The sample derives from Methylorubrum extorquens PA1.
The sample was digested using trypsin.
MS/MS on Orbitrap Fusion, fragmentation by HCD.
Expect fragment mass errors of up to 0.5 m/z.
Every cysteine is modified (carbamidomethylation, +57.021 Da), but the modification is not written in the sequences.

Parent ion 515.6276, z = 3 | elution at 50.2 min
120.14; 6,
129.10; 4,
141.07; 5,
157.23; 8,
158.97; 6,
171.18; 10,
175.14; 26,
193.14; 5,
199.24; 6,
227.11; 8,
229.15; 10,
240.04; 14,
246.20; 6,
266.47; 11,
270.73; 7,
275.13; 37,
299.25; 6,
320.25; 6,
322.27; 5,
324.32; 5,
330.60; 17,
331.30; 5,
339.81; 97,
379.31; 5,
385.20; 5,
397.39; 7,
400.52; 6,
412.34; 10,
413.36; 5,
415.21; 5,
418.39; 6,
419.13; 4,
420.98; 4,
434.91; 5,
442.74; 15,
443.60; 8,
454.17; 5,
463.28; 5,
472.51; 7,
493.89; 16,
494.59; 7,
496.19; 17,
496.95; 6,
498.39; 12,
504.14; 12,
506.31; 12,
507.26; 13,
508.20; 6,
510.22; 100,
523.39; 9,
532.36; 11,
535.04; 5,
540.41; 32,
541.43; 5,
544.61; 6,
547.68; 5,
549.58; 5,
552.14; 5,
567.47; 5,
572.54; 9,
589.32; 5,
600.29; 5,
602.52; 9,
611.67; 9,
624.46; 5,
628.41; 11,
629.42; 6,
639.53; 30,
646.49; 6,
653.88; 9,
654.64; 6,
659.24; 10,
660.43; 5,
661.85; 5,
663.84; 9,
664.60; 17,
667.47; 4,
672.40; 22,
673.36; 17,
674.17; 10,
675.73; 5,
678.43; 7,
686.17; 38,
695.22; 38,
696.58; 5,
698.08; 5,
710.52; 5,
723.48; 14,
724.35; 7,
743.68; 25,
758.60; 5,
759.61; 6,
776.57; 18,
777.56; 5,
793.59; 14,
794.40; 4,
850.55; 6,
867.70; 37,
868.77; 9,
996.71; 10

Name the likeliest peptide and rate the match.
RAALQVIDEAFRR (confident)

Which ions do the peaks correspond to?
m/z 175.14: y_1
m/z 331.30: y_2
m/z 240.04: y_3²⁺
m/z 549.58: y_4
m/z 275.13: y_4²⁺
m/z 678.43: y_5
m/z 339.81: y_5²⁺
m/z 793.59: y_6
m/z 397.39: y_6²⁺
m/z 567.47: y_9²⁺
m/z 695.22: y_12²⁺
m/z 299.25: b_3
m/z 412.34: b_4
m/z 540.41: b_5
m/z 639.53: b_6
m/z 867.70: b_8
m/z 996.71: b_9
m/z 686.17: b_12²⁺
m/z 532.36: y_4-NH3
m/z 523.39: b_5-NH3
m/z 120.14: imm(F)
m/z 541.43: b_5+i
m/z 794.40: y_6+i
m/z 868.77: b_8+i

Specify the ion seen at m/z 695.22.
m/z 695.22 represents y_12²⁺, namely the last 12 residues (AALQVIDEAFRR), charge 2+.

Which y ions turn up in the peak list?
y1, y2, y3, y4, y5, y6, y9 and y12.

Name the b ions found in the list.
b3, b4, b5, b6, b8, b9 and b12.